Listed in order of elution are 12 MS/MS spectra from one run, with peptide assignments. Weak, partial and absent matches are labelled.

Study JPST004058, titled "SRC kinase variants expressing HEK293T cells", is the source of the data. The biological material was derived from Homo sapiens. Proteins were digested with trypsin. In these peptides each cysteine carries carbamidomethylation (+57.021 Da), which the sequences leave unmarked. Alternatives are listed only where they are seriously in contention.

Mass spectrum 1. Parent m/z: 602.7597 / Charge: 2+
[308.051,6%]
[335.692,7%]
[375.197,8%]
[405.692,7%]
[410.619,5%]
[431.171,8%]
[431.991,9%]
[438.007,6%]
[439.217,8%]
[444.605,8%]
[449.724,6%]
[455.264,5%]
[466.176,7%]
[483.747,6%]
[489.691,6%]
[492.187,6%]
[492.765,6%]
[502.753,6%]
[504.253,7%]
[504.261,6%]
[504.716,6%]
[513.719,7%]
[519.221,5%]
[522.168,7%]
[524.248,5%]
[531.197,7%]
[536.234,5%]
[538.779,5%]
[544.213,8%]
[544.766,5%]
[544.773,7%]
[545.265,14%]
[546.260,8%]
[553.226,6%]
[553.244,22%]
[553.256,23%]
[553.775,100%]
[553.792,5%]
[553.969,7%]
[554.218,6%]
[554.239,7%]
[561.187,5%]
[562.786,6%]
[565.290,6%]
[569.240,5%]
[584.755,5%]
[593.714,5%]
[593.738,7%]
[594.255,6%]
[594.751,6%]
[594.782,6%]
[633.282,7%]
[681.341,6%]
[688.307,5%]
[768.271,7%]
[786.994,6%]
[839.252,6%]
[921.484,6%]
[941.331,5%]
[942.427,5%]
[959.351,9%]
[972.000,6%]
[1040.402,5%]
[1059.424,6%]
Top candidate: RES(ph)ASSSSSVK
Assignment confidence: low
Other candidates: RESAS(ph)SSSSVK, very low
Localization is not certain.
Fragment matches (top candidate): p-98^2 553.775; p-17^2 594.255; y7 681.341; b7-17 768.271; b9-18 941.331; b9 959.351; b10-18 1040.402

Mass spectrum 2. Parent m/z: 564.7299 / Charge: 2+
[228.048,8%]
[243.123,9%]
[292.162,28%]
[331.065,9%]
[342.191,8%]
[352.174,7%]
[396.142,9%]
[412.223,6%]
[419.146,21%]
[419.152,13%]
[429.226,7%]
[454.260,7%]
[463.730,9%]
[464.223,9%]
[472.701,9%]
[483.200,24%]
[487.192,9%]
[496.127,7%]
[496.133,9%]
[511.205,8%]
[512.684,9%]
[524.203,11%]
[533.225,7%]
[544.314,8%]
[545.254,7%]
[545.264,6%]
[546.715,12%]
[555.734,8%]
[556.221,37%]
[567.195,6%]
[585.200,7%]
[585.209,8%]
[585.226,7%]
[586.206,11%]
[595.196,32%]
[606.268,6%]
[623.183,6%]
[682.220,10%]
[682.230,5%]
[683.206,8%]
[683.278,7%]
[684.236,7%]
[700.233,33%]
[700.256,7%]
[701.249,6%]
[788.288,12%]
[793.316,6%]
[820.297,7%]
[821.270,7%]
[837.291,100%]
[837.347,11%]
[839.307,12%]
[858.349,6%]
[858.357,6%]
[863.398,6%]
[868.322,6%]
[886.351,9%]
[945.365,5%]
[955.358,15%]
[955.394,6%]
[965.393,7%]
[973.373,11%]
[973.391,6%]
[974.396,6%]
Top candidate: YKHDY(ph)VSH
Assignment confidence: high
Fragment matches: b2 292.162; y6^2 419.152; b3 429.226; y7^2 483.200; b7^2 487.192; internal HDY(ph) 496.127; p-18^2 555.734; p-17^2 556.221; y4-18 567.195; y4 585.209; internal HDY(ph)V 595.196; y5-18 682.220; y5 700.233; y6 837.291; a6 858.357; b6-18 868.322; b6 886.351; b7-18 955.358; y7 965.393; b7 973.373

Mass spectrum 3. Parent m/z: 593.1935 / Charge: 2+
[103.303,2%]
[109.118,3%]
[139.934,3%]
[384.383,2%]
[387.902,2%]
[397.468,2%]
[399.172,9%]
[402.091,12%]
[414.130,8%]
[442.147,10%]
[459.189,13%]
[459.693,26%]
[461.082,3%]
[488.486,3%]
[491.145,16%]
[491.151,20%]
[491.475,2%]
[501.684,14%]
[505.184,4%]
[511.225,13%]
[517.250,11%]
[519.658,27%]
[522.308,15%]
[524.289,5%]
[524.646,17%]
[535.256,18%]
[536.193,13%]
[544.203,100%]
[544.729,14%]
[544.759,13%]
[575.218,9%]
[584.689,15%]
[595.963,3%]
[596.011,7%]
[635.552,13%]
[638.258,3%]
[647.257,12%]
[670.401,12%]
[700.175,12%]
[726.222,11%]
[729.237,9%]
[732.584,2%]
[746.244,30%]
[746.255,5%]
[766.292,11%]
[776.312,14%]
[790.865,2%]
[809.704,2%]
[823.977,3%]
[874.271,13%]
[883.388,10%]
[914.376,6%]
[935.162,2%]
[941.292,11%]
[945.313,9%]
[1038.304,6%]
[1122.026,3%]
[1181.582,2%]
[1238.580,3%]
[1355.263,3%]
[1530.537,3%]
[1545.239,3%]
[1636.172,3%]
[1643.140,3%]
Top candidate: FGHGS(ph)DY(ph)SR
Assignment confidence: fairly high
Fragment matches: b4 399.172; y7^2 491.145; y3 505.184; y8^2 519.658; p-98^2 544.203; p-17^2 584.689; y6-98 746.255; y8 1038.304

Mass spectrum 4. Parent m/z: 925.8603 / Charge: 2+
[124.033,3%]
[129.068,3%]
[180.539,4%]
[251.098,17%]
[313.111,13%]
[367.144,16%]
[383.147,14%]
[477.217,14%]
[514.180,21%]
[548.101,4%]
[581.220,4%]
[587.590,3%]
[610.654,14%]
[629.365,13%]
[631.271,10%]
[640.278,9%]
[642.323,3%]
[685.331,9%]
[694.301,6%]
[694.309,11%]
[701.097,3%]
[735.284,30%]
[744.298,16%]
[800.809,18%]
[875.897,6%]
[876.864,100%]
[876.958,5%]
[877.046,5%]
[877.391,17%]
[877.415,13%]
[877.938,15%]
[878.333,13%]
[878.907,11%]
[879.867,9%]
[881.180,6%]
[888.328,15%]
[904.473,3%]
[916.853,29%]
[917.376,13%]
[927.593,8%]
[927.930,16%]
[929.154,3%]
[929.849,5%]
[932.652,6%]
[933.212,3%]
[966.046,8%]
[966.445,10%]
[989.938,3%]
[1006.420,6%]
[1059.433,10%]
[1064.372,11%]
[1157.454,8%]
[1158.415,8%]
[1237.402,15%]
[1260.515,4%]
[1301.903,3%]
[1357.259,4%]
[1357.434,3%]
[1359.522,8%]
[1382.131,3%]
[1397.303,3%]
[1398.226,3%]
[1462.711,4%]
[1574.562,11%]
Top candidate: SYDQSLSDSSSHS(ph)QDK
Assignment confidence: low
Other candidates: SYDQSLSDSSS(ph)HSQDK, very low; SYDQSLSDS(ph)SSHSQDK, very low; SYDQSLSDSS(ph)SHSQDK, very low
Localization is not certain.
Fragment matches (top candidate): b2 251.098; b5 581.220; b6 694.301; y13-98^2 694.309; y14^2 800.809; p-98^2 876.864; p-18^2 916.853; y10-98 1059.433; b11 1157.454

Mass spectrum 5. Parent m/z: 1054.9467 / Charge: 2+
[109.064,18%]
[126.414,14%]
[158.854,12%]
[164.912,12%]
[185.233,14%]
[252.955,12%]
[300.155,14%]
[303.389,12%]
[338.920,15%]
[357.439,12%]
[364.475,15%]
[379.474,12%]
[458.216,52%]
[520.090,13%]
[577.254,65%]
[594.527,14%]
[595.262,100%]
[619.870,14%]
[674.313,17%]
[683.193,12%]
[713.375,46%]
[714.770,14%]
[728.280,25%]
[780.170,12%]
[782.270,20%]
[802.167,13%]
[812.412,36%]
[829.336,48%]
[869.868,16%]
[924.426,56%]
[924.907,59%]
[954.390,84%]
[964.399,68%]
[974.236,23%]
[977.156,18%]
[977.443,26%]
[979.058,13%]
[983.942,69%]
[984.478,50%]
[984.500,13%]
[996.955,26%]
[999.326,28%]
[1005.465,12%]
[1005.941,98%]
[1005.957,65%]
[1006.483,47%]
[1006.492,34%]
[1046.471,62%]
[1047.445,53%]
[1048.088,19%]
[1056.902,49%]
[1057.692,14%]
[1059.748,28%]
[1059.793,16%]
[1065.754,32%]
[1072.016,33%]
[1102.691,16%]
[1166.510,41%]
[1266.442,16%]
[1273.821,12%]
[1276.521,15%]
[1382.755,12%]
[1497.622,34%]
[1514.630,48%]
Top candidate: TCPVHESPSGIDTSETS(ph)PK
Assignment confidence: low
Other candidates: TCPVHESPSGIDTSET(ph)SPK, very low
Localization is not certain.
Fragment matches (top candidate): b5-18 577.254; b5 595.262; y6 728.280; y7 829.336; p-98^2 1005.957; y14-17 1497.622; y14 1514.630

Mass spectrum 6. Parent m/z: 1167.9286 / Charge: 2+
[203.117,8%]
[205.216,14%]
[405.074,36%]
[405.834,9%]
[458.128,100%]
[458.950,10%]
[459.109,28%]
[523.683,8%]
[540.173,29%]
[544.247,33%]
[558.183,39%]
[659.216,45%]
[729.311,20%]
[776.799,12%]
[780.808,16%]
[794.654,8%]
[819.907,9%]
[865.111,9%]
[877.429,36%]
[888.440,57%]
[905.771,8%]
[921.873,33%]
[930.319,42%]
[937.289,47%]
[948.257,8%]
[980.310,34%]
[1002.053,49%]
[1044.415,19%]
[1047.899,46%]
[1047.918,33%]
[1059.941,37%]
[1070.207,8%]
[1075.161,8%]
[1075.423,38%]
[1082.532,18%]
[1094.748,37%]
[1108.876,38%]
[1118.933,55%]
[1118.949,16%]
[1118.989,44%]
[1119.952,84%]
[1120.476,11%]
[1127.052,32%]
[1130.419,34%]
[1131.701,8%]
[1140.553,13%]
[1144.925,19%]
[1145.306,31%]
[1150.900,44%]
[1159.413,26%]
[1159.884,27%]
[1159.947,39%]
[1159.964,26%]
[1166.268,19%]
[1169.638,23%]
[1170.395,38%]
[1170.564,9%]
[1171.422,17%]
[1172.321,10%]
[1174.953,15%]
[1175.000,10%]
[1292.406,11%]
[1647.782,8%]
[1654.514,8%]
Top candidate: RSGPTDDGEEEMEEDTVT(ph)NGS
Assignment confidence: low
Other candidates: RSGPTDDGEEEMEEDT(ph)VTNGS, very low
Localization is not certain.
Fragment matches (top candidate): y4 458.128; y5-17 540.173; b7 729.311; b10 1044.415; p-98^2 1118.949; p-17^2 1159.413

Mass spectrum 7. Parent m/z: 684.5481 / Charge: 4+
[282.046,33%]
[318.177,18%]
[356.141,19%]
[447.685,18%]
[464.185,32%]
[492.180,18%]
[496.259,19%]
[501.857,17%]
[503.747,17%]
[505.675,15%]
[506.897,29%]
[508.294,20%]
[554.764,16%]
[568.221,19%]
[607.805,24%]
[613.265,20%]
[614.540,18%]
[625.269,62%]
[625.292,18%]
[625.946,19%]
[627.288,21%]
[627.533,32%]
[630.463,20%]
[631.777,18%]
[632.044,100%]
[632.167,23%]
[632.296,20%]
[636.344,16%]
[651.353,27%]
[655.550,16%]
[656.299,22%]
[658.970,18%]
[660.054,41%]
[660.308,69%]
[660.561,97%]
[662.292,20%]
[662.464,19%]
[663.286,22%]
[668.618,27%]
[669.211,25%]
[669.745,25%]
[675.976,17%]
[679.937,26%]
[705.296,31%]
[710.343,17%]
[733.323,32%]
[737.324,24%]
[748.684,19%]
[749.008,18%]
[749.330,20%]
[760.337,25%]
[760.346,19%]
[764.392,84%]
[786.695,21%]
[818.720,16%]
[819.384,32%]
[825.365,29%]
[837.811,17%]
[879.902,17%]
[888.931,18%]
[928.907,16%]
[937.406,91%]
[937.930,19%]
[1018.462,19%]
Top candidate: GGS(ph)PIIQEPEEPSEHREESS(ph)PRK
Assignment confidence: very low
Other candidates: GGS(ph)PIIQEPEEPS(ph)EHREESSPRK, very low; GGS(ph)PIIQEPEEPSEHREES(ph)SPRK, very low
Localization is not certain.
Fragment matches (top candidate): b3 282.046; internal EPE 356.141; y7-18^2 447.685; a5 464.185; b5 492.180; y12^3 506.897; y15^3 625.269; p-98^4 660.054; p-98^4 M+1 660.308; p-98^4 M+2 660.561; b7 733.323; y18^3 748.684; b8-98 764.392; y20^3 818.720; y15-17^2 928.907; y15^2 937.406

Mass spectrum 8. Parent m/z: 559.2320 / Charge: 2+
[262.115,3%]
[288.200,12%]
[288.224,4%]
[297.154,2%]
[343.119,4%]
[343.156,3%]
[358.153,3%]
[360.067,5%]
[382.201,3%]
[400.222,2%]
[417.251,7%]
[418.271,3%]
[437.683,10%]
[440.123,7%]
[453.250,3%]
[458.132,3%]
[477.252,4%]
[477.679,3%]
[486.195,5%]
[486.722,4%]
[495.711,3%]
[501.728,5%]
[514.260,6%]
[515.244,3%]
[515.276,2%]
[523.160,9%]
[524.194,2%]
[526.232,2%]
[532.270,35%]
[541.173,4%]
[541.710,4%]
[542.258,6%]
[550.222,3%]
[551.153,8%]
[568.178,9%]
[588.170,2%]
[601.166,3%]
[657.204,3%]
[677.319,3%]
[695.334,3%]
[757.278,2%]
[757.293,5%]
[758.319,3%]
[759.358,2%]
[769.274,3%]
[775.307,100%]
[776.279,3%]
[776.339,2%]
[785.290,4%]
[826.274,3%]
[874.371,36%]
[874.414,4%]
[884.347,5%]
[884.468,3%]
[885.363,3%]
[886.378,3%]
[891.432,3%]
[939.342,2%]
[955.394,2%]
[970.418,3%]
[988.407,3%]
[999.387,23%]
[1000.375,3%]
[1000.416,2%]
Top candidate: ENVY(ph)DELR
Assignment confidence: high
Fragment matches: y2 288.200; b3 343.156; y3-17 400.222; y3 417.251; y6^2 437.683; internal VY(ph)D 458.132; y7-17^2 486.195; y4-18 514.260; y4-17 515.244; y4 532.270; p-18^2 550.222; b4-18 568.178; y5-18 757.293; y5 775.307; y6 874.371; y7-18 970.418; y7 988.407

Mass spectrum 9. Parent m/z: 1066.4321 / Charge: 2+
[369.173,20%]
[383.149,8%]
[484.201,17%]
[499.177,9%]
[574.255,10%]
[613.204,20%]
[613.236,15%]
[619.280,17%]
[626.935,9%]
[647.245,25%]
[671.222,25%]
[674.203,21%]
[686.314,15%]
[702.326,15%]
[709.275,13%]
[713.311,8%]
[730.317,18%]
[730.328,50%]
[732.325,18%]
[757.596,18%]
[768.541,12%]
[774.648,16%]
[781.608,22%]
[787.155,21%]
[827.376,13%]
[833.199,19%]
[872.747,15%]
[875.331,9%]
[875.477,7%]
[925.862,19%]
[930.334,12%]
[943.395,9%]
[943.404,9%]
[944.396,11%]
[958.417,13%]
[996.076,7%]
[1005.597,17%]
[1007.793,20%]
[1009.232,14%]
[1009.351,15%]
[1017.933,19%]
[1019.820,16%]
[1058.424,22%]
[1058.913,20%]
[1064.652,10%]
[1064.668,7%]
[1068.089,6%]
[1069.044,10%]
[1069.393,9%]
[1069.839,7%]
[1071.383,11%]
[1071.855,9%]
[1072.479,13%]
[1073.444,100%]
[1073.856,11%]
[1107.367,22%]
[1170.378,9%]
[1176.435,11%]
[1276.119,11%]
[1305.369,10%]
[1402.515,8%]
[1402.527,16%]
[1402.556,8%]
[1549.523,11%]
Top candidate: KDEELDPMDPSSY(ph)SDAPR
Assignment confidence: low
Other candidates: KDEELDPMDPSSYS(ph)DAPR, very low; KDEELDPMDPSS(ph)YSDAPR, very low
Localization is not certain.
Fragment matches (top candidate): b4-18 484.201; a6 702.326; b6 730.328; b7 827.376; y7 875.331; b8 958.417; b9 1073.444; y12 1402.527

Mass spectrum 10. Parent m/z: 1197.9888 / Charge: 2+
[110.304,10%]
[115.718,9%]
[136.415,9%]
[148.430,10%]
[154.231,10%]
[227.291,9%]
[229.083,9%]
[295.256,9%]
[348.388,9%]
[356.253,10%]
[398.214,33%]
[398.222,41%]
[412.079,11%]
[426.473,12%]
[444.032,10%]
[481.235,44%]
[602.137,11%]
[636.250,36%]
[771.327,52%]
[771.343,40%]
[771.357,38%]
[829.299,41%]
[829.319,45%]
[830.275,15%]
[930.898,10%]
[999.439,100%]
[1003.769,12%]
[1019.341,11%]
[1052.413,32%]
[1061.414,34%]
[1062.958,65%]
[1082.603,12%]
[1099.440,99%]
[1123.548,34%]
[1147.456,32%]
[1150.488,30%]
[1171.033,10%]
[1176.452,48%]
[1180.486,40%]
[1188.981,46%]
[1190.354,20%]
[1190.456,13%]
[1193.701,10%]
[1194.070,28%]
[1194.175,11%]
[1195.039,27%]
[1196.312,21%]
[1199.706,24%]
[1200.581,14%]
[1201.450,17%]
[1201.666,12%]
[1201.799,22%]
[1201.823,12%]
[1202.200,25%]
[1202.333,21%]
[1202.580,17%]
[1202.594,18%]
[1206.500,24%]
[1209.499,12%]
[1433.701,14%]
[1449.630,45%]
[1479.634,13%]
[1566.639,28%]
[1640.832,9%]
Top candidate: TPQASTY(ph)SYETSDLCYTAEK
Assignment confidence: medium
Other candidates: T(ph)PQASTYSYETSDLCYTAEK, very low
Localization is not certain.
Fragment matches (top candidate): y6 771.327; b7 829.319; y8 999.439; b9-18 1061.414; y19^2 1147.456; p-18^2 1188.981; b10-18 1190.456; y12 1479.634; y13 1566.639

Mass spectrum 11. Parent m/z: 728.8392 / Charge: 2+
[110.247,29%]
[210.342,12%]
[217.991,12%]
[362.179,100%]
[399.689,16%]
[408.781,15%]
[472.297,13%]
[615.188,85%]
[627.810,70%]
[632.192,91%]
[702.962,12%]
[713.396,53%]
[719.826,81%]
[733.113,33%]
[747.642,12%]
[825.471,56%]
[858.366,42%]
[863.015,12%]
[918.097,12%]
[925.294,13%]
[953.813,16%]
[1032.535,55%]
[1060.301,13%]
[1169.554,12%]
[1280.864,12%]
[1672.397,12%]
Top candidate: SDSY(ph)VLLEHSVK
Assignment confidence: fairly high
Fragment matches: y10^2 627.810; b5 632.192; p-18^2 719.826; y7 825.471; b7 858.366

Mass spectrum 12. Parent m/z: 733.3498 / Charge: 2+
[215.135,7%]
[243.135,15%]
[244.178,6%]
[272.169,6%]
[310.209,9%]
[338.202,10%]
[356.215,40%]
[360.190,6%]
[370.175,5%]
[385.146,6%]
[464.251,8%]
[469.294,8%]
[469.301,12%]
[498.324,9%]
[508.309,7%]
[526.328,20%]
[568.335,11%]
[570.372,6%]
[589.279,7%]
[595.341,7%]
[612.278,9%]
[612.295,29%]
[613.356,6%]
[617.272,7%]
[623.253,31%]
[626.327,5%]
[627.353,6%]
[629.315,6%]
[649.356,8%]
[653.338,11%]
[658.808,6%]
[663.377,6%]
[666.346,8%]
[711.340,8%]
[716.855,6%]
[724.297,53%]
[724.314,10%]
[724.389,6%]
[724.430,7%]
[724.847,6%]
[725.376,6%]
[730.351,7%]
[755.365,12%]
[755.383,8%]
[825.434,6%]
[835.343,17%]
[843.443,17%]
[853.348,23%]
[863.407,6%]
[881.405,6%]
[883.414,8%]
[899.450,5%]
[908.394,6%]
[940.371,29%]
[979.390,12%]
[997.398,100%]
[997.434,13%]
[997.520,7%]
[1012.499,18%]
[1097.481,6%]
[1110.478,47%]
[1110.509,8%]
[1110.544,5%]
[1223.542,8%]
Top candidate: ELILGSETPSS(ph)PR
Assignment confidence: medium
Other candidates: ELILGSETPS(ph)SPR, very low
Localization is not certain.
Fragment matches (top candidate): a2 215.135; b2 243.135; y2 272.169; b3-18 338.202; b3 356.215; b4 469.301; a5 498.324; b5-18 508.309; b5 526.328; b6-18 595.341; y11^2 612.295; b6 613.356; y5 623.253; y6-98 626.327; y6 724.297; b7-18 724.389; p-17^2 724.847; y7-98 755.365; b8-18 825.434; y7-18 835.343; b8 843.443; y7 853.348; y8 940.371; y9-18 979.390; y9 997.398; y10-98 1012.499; y10 1110.478